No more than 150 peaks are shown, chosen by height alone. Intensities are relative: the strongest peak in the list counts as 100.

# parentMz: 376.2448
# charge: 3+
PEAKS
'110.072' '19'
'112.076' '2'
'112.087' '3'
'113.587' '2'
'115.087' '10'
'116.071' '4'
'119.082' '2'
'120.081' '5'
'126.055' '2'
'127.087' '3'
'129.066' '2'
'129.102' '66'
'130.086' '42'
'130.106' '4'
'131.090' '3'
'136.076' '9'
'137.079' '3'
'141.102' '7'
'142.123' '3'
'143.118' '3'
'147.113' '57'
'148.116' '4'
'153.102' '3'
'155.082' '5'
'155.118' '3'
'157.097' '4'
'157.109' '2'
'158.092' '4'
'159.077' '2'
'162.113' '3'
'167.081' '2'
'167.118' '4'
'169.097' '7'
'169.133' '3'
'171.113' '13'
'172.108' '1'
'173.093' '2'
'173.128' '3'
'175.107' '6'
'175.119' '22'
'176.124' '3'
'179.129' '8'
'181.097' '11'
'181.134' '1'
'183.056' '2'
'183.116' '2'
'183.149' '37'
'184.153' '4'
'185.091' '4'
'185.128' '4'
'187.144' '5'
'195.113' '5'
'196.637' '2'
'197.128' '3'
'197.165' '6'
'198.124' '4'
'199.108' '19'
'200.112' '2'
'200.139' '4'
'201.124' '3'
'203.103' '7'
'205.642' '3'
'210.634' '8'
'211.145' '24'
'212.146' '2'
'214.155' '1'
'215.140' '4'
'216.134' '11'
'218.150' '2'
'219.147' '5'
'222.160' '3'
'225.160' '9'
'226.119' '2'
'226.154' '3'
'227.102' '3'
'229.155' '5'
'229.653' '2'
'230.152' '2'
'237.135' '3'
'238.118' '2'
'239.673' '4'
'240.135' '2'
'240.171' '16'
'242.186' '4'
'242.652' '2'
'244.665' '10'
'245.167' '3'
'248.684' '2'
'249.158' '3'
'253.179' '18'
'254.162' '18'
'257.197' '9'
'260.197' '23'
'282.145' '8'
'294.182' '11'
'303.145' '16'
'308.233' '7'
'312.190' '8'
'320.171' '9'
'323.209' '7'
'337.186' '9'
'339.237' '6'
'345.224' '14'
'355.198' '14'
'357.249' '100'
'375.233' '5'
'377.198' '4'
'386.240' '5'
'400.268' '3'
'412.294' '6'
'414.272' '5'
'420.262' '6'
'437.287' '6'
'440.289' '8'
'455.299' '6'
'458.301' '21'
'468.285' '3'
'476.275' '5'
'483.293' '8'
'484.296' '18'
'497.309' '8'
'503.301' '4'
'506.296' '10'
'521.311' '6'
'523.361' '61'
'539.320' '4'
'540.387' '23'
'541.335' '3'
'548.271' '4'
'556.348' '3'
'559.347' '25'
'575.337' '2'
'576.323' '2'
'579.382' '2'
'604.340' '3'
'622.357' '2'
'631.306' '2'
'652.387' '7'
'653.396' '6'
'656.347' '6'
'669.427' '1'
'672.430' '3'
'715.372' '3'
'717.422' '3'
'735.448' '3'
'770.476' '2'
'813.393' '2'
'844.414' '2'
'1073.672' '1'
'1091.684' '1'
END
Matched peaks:
| m/z | ion |
|---|---|
| 147.11 | y1+ |
| 260.20 | y2+ |
| 357.25 | y3+ |
| 179.13 | y3++ |
| 458.30 | y4+ |
| 229.65 | y4++ |
| 559.35 | y5+ |
| 672.43 | y6+ |
| 257.20 | b2+ |
| 129.10 | b2++ |
| 455.30 | b4+ |
| 669.43 | b6+ |
| 770.48 | b7+ |
| 130.09 | y1-NH3+ |
| 242.19 | y2-H2O+ |
| 339.24 | y3-H2O+ |
| 440.29 | y4-H2O+ |
| 541.34 | y5-H2O+ |
| 240.17 | b2-NH3+ |
| 437.29 | b4-H2O+ |
| 219.15 | b4-H2O++ |
| 294.18 | internal PTL-H2O |
| 312.19 | internal PTL |
| 131.09 | y1-NH3+ isotope |
| 148.12 | y1+ isotope |
Suggested sequence: KKPTLTTPLK - very high
Elemental formula: C52H95N13O14
Calculated monoisotopic mass: 1125.7121 Da
Error: +0.4 ppm
Share of listed intensity explained: 36%
Bond coverage: 7 of 9
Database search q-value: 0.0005
Protein's organism: Spodoptera frugiperda
Order not shown by the fragments: P3-T4

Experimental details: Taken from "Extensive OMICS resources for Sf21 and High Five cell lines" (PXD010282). Organisms in this study: Spodoptera frugiperda and Trichoplusia ni. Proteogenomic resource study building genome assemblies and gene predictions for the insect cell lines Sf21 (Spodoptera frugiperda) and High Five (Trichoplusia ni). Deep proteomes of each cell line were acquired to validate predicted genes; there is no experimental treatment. Protease: trypsin. Processing: isotope clusters collapsed and converted to charge 1; other peaks left as measured.